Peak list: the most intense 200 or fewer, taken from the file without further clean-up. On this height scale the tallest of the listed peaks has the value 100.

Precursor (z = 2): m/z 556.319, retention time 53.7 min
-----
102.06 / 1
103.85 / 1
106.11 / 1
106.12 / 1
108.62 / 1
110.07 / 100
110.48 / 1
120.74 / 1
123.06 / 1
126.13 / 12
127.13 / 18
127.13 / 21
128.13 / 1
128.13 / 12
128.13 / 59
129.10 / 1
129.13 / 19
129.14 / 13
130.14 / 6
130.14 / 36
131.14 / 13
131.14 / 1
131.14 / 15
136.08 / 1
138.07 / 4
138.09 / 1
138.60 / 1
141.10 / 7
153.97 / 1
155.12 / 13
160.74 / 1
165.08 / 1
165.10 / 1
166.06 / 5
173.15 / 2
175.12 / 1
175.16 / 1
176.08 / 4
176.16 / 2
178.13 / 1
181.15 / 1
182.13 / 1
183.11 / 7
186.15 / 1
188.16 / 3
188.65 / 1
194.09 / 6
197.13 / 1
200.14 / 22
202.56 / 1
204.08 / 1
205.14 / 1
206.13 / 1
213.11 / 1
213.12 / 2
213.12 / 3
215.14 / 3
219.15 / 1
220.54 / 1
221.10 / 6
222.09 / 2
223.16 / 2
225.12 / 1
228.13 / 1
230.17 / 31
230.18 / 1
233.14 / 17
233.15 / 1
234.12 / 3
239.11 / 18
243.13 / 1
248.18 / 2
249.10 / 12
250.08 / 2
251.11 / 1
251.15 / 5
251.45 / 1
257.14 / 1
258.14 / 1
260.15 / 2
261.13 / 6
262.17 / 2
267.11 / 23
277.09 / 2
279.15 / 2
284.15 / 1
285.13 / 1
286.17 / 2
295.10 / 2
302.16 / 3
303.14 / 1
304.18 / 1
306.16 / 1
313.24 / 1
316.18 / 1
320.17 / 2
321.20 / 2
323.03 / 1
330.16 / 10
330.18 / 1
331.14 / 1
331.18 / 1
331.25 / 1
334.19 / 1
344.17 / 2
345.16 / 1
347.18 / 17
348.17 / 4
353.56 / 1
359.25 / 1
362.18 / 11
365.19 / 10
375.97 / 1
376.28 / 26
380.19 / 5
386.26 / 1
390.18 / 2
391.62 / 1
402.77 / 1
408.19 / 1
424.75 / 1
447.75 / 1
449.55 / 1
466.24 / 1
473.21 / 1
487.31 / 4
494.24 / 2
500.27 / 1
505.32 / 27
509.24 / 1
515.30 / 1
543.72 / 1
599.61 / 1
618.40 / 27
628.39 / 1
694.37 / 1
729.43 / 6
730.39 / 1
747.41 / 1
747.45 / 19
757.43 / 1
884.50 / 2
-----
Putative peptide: NIHEIEK[TMT6plex]
Estimated confidence: 0.98
Other candidates: none found
Molecular formula: C46[13C]4H83N12[15N]O15
Order taken from the database: N1-I2
Assignments: 376.28: y1 +K[TMT6plex]; 505.32: y2 +E; 618.40: y3 +I; 747.45: y4 +E; 884.50: y5 +H; 228.13: b2 +NI; 365.19: b3 +H; 494.24: b4 +E; 359.25: y1-NH3; 487.31: y2-H2O; 729.43: y4-H2O; 347.18: b3-H2O; 348.17: b3-NH3; 200.14: a2; 466.24: a4; 215.14: int. EI-CO; 223.16: int. IH-CO; 225.12: int. EI-H2O; 239.11: int. HE-CO; 243.13: int. EI; 249.10: int. HE-H2O; 251.15: int. IH; 267.11: int. HE; 362.18: int. IHE-H2O; 380.19: int. IHE; 509.24: int. HEIE; 102.06: imm E; 110.07: imm H; 230.17: whole tag; 126.13: reporter; 127.13: reporter; 127.13: reporter; 128.13: reporter; 128.13: reporter; 128.13: reporter; 129.13: reporter; 129.14: reporter; 130.14: reporter; 130.14: reporter; 131.14: reporter; 131.14: reporter; 131.14: reporter

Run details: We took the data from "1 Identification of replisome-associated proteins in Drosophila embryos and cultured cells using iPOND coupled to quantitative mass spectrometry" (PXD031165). Taxonomy: Drosophila melanogaster. Cleaved with trypsin. The fragmentation method was HCD.